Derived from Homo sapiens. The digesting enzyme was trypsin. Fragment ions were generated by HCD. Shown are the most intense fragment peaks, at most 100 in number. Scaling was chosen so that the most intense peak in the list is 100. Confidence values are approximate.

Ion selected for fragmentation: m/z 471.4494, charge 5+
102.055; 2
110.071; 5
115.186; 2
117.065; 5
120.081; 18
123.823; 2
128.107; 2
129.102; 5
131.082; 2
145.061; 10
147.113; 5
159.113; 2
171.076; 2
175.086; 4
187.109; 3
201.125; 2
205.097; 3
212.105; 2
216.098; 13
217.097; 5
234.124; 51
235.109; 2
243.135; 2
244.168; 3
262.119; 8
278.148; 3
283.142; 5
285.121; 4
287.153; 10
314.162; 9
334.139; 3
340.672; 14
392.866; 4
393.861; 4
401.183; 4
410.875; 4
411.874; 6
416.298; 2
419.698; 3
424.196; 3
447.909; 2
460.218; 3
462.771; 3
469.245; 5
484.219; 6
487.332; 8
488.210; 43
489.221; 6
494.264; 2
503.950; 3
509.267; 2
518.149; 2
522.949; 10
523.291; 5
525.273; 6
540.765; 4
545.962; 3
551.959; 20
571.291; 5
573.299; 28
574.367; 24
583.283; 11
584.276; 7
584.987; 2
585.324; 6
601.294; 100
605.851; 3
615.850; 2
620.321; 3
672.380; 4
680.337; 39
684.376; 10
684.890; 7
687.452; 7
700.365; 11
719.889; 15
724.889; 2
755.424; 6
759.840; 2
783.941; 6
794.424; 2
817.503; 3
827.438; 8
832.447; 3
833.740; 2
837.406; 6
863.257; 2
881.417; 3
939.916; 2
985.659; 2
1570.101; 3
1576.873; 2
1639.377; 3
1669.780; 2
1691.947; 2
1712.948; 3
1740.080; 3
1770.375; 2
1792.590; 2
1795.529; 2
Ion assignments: 102.06: a1 | 110.07: immonium H | 117.07: int SG-CO | 129.10: y1-H2O | 145.06: int SG | 147.11: y1 | 159.11: int VS-CO | 187.11: int VS | 201.13: int SL | 216.10: int SGA | 243.14: int EL | 244.17: y4++ | 401.18: b3 | 416.30: y3 | 460.22: a4 | 487.33: y4 | 488.21: b4 | 503.95: y13+++ | 522.95: y14+++ | 551.96: y15+++ | 573.30: a5 | 574.37: y5 | 583.28: b5-H2O | 584.28: b5-NH3 | 584.99: y16+++ | 601.29: b5 | 615.85: y10++ | 684.38: y11++ | 687.45: y6 | 700.37: b6 | 719.89: y12++ | 755.42: y13++ | 827.44: y15++ | 881.42: b16-H2O++
Candidate peptides:
* ERDSLVSGAAHREEELSALRK, 99%
Chemical formula: C97H165N33O35; Theoretical neutral mass: 2352.2146 Da; Mass error: -1.7 ppm; Protein match: Huntingtin-interacting protein 1 (HIP1, O00291); Location: 576-596; Protein's organism: Homo sapiens; Precursor neutral mass: 2352.211 Da; Order taken from the database: E1-D3, R12-E15, L19-R20